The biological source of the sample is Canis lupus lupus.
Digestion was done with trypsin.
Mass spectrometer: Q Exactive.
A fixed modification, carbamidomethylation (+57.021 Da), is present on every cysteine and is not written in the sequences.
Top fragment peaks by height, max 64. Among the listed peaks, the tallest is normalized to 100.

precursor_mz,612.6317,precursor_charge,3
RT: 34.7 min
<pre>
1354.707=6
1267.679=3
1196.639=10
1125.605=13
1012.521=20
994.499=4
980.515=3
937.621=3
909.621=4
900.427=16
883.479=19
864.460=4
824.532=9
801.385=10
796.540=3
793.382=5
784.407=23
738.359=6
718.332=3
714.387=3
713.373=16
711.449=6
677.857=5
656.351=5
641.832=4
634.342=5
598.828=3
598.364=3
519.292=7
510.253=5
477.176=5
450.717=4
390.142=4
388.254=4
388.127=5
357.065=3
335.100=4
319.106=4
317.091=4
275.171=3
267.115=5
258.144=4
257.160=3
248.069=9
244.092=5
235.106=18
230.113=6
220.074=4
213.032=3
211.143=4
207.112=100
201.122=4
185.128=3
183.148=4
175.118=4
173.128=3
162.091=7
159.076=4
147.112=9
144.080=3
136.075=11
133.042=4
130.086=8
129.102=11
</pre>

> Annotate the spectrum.
y1 147.11, y2 275.17, y3 388.25, y4 519.29, y5 656.35, y6 713.37, y7 784.41, y8 883.48, y9 1012.52, y10 1125.61, y11 1196.64, y11(2+) 598.83, y12 1267.68, y12(2+) 634.34, y13 1354.71, y13(2+) 677.86, y15(2+) 801.39, b2 235.11, y1-H2O 129.10, y1-NH3 130.09, y2-H2O 257.16, y2-NH3 258.14, a2 207.11, internal SA 159.08, internal AL 185.13, internal SC-CO 220.07, internal SAA 230.11, internal SC 248.07, internal SCS-H2O 317.09, internal CSA 319.11, internal SCS 335.10, internal CSAA 390.14, imm(C(cam)) 133.04

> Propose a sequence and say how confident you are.
SFSCSAALEVAGHMLQK
Certainty: 99%

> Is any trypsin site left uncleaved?
No.

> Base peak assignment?
You are looking at a2 at m/z 207.112, which corresponds to the first 2 residues (SF), charge 1+, minus CO.

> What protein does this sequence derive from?
Intercellular adhesion molecule 1 (ICAM1, P33729), residues 363 to 379.